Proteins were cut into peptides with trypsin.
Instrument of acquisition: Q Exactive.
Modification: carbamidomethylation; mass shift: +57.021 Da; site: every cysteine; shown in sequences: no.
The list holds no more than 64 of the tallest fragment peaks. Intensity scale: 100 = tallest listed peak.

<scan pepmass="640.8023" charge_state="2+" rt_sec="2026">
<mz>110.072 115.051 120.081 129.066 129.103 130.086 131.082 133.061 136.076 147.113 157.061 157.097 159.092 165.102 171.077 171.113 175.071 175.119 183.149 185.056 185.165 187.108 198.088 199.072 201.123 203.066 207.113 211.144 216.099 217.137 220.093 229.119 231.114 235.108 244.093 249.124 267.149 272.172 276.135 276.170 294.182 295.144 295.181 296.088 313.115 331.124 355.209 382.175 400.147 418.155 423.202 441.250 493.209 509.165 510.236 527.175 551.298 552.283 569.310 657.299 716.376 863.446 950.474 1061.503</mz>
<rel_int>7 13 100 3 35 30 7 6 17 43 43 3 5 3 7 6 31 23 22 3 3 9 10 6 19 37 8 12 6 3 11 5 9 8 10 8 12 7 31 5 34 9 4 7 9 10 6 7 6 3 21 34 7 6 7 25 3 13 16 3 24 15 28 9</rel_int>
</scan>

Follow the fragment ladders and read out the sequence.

Charge 2+ and m/z 640.8023 put the neutral mass of the precursor at 1279.590 Da.

Beginning at water plus a proton (19.018), read the y ions from the C-terminus:
y1 147.113: +128.095 = K
y2 294.182: +147.069 = F
y3 441.250: +147.068 = F
y4 569.310: +128.060 = Q
y5 716.376: +147.066 = F
y6 863.446: +147.070 = F
y7 950.474: +87.028 = S
From the final y ion to the whole peptide (MH+): 330.12 = a stretch that the mass alone does not identify

b ions read from the N-terminal end; the starting point is a proton (1.007):
b2 203.066: +202.059 = perhaps A + M, or D + S (order unknown)
b3 331.124: +128.058 = Q
b4 418.155: +87.031 = S

Putting the steps together: [202.059 Da]QSFFQFFK. This is not a full sequence.

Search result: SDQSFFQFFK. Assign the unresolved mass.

202.059: SD, 202.059 by calculation
Peptide mass: 1279.587 Da (calculated).

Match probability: 99%
Assigned peaks:
- 120.081: imm F
- 129.103: y(1)-H2O
- 130.086: y(1)-NH3
- 147.113: y(1)
- 175.071: a(2)
- 185.056: b(2)-H2O
- 198.088: internal QS-H2O
- 203.066: b(2)
- 207.113: internal SF-CO
- 216.099: internal QS
- 235.108: internal SF
- 244.093: internal DQ
- 267.149: internal FF-CO
- 276.135: internal FQ
- 276.170: y(2)-H2O
- 294.182: y(2)
- 295.144: internal FF
- 313.115: b(3)-H2O
- 331.124: b(3)
- 382.175: internal SFF
- 400.147: b(4)-H2O
- 418.155: b(4)
- 423.202: internal FFQ
- 441.250: y(3)
- 510.236: internal QSFF
- 551.298: y(4)-H2O
- 552.283: y(4)-NH3
- 569.310: y(4)
- 716.376: y(5)
- 863.446: y(6)
- 950.474: y(7)
- 1061.503: y(8)-NH3